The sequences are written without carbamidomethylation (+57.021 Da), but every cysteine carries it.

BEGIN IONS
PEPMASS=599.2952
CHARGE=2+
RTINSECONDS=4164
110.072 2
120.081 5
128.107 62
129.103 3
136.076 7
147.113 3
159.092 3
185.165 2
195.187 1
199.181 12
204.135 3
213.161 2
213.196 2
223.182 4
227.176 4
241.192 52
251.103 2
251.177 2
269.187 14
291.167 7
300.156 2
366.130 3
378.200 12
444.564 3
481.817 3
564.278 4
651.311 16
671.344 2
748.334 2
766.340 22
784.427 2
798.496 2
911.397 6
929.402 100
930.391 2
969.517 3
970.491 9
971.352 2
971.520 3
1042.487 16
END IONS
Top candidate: [Acetyl]-LIYDSWSSGK (99%)
Mods: acetylation on the N-terminus | Chemical formula: C55H80N12O18 | Theoretical neutral mass: 1196.5714 Da | Backbone bonds with an ion: 9 of 9 | Measured neutral mass: 1196.576 Da
Fragment assignments: y1 +K (147.113) | y2 +G (204.135) | y3 +S (291.167) | y4 +S (378.200) | y5 +W (564.278) | y6 +S (651.311) | y7 +D (766.340) | y8 +Y (929.402) | y9 +I (1042.487) | b2 +[Acetyl]-LI (269.187) | y1-H2O (129.103) | y7-H2O (748.334) | y8-H2O (911.397) | b2-H2O (251.177) | a1 (128.107) | a2 (241.192) | YDS internal (366.130) | Y immonium (136.076) | W immonium (159.092)

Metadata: This one is from Homo sapiens. The protease here was trypsin. Spectra were acquired by HCD fragmentation.